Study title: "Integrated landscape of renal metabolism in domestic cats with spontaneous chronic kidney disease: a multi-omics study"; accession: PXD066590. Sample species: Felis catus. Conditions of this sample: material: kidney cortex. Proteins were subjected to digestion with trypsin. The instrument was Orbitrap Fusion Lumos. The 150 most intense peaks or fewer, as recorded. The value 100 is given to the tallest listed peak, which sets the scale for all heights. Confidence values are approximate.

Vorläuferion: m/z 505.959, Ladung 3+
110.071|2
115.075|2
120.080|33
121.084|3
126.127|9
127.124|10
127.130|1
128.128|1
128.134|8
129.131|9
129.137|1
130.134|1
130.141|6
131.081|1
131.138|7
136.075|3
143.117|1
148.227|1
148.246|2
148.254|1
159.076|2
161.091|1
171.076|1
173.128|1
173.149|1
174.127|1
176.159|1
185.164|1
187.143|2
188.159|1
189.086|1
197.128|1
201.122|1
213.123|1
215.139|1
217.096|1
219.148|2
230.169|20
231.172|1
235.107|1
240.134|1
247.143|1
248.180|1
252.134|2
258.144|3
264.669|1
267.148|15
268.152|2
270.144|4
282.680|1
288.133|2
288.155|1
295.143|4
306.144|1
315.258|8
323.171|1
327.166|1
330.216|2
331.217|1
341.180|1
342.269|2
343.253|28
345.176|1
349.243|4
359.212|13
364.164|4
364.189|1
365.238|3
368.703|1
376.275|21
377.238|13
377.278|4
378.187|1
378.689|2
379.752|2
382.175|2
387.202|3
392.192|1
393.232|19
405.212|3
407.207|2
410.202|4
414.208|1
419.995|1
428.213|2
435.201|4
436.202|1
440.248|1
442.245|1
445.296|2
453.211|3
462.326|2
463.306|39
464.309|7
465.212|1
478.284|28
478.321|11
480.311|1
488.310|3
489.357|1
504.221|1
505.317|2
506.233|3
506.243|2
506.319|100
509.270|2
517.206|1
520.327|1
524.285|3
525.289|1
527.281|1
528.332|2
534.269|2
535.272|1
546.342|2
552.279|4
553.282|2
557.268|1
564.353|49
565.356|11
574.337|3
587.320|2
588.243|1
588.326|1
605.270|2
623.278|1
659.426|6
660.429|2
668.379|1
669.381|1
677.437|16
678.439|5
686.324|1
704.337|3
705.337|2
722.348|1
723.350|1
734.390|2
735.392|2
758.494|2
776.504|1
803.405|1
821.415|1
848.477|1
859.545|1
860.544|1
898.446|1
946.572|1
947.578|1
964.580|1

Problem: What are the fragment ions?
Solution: 120.080 -> imm(F) | 121.084 -> imm(F) iso1 | 126.127 -> tag reporter | 127.124 -> tag reporter | 127.130 -> tag reporter | 128.128 -> tag reporter | 128.134 -> tag reporter | 129.131 -> tag reporter | 129.137 -> tag reporter | 130.134 -> tag reporter | 130.141 -> tag reporter | 131.081 -> SA-CO internal | 131.138 -> tag reporter | 159.076 -> SA internal | 161.091 -> ST-CO internal | 171.076 -> ST-H2O internal | 173.128 -> TV-CO internal | 187.143 -> LT-CO internal | 189.086 -> ST internal | 197.128 -> LT-H2O internal | 201.122 -> TV internal | 215.139 -> LT internal | 217.096 -> FS-H2O internal | 230.169 -> intact tag | 231.172 -> intact tag iso1 | 235.107 -> FS internal | 240.134 -> SAV-H2O internal | 258.144 -> SAV internal | 267.148 -> a2 | 268.152 -> a2 iso1 | 270.144 -> VST-H2O internal | 282.680 -> y3 2+ | 288.133 -> FSA-H2O internal | 288.155 -> VST internal | 295.143 -> b2 | 306.144 -> FSA internal | 330.216 -> y4-H2O 2+ | 345.176 -> SAVS internal | 364.164 -> b3-H2O | 376.275 -> y1 | 377.278 -> y1 iso1 | 379.752 -> y5-H2O 2+ | 382.175 -> b3 | 405.212 -> FSAV internal | 435.201 -> b4-H2O | 436.202 -> b4-H2O iso1 | 445.296 -> y2-H2O | 453.211 -> b4 | 463.306 -> y2 | 464.309 -> y2 iso1 | 524.285 -> a5 | 525.289 -> a5 iso1 | 534.269 -> b5-H2O | 535.272 -> b5-H2O iso1 | 546.342 -> y3-H2O | 552.279 -> b5 | 553.282 -> b5 iso1 | 564.353 -> y3 | 565.356 -> y3 iso1 | 659.426 -> y4-H2O | 660.429 -> y4-H2O iso1 | 677.437 -> y4 | 678.439 -> y4 iso1 | 722.348 -> b7-H2O | 723.350 -> b7-H2O iso1 | 758.494 -> y5-H2O | 776.504 -> y5 | 821.415 -> b8-H2O | 859.545 -> y6-H2O | 860.544 -> y6-H2O iso1 | 946.572 -> y7-H2O | 947.578 -> y7-H2O iso1 | 964.580 -> y7

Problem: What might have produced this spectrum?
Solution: FFSAVSTVLTSK(tmt)
Assignment confidence: 99%